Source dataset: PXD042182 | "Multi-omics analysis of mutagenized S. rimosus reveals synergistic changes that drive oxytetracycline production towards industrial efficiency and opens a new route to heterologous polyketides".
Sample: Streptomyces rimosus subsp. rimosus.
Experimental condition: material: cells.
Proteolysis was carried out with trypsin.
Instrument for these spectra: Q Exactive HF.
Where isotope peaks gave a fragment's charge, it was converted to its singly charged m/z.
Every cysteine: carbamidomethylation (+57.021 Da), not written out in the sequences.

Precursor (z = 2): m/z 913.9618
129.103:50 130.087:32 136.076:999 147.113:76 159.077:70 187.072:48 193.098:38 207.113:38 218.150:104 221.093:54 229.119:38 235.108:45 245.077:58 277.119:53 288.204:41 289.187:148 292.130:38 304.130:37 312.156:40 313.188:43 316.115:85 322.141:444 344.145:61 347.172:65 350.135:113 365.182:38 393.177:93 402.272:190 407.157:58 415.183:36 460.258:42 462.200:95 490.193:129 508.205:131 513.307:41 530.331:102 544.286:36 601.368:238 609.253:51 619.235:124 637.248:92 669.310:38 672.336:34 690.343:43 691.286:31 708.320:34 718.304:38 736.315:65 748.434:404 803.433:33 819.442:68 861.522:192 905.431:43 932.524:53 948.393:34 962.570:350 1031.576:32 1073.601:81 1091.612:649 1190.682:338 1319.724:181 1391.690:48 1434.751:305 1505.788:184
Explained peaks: 147.113 y1 +K, 218.150 y2 +A, 289.187 y3 +A, 402.272 y4 +L, 530.331 y5 +Q, 601.368 y6 +A, 748.434 y7 +F, 861.522 y8 +L, 962.570 y9 +T, 1091.612 y10 +E, 1190.682 y11 +V, 1319.724 y12 +E, 1434.751 y13 +D, 1505.788 y14 +A, 159.077 b2 +TG, 322.141 b3 +Y, 393.177 b4 +A, 508.205 b5 +D, 637.248 b6 +E, 736.315 b7 +V, 129.103 y1-H2O, 130.087 y1-NH3, 513.307 y5-NH3, 1073.601 y10-H2O, 304.130 b3-H2O, 490.193 b5-H2O, 619.235 b6-H2O, 718.304 b7-H2O, 948.393 b9-H2O, 365.182 a4, 609.253 a6, 708.320 a7, 187.072 int. AD, 193.098 int. GY-CO, 207.113 int. YA-CO, 221.093 int. GY, 229.119 int. EV, 235.108 int. YA, 245.077 int. DE, 292.130 int. GYA, 313.188 int. AQL, 316.115 int. ADE, 344.145 int. DEV, 347.172 int. FAQ, 350.135 int. YAD, 407.157 int. GYAD, 415.183 int. ADEV, 460.258 int. LFAQ, 136.076 imm(Y)
Putative peptide: TGYADEVETLFAQLAAK
Probability correct: 0.99
Runners-up: none close
Modified residues: none | Chemical formula: C82H127N19O28 | Theoretical neutral mass: 1825.9098 Da | Error: -0.4 ppm | Intensity explained: 91% | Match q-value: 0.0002 | Species: Streptomyces rimosus | Order not fixed by the main ion series: T1-G2